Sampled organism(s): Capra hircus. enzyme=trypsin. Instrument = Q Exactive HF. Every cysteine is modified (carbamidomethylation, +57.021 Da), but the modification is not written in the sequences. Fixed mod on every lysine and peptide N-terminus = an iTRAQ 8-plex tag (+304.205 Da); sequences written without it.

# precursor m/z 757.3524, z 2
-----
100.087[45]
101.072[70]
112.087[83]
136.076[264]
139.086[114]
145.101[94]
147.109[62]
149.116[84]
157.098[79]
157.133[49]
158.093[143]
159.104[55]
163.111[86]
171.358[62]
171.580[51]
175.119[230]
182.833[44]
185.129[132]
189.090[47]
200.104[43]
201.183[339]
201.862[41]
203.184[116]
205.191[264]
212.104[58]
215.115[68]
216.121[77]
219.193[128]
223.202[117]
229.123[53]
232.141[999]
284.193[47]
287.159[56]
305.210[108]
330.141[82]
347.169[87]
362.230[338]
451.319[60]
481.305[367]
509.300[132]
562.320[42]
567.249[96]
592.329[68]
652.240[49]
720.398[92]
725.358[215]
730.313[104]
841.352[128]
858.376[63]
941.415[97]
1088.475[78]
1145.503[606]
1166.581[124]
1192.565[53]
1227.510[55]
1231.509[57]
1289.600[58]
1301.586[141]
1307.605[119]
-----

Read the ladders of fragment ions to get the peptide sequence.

The neutral mass is 1512.690 Da for the 2+ precursor at m/z 757.3524.

Start at 19.018 (water plus a proton) and follow the y series from the C-terminus:
y1 175.119: +156.101 = R
y2 232.141: +57.022 = G
y3 347.169: +115.028 = D
y5 567.249: +220.080 = a gap, perhaps G + Y
y6 730.313: +163.064 = Y
y7 858.376: +128.063 = Q
Mass difference, last y ion to MH+: 655.32 = a gap that this step does not resolve

b series, read from the N-terminus, beginning at a proton (1.007):
b1 362.230: +361.223 = G with the terminal +304.21
b2 509.300: +147.070 = F

b 509.300 plus y 858.376 differs from the neutral mass plus two protons by 147.03 = M(+15.99)

Partial sequence: GFM[+15.9949]QY{220.080}DGR.

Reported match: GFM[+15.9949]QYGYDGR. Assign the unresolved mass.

Gap 220.080 -> GY (220.085)
Calculated mass 1512.697 Da; observed 1512.690 Da.

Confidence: 99%
Annotated peaks: immonium Q = 101.072 | immonium R-NH3 = 112.087 | immonium Y = 136.076 | y1-NH3+ = 158.093 | y1+ = 175.119 | y2-NH3+ = 215.115 | y2+ = 232.141 | whole tag = 305.210 | y3-NH3+ = 330.141 | y3+ = 347.169 | b1+ = 362.230 | a2+ = 481.305 | b2+ = 509.300 | y5+ = 567.249 | b4-CH4SO+ = 720.398 | precursor-CH4SO++ = 725.358 | y6+ = 730.313 | y7-NH3+ = 841.352 | y7+ = 858.376 | y8-CH4SO+ = 941.415 | y9-CH4SO+ = 1088.475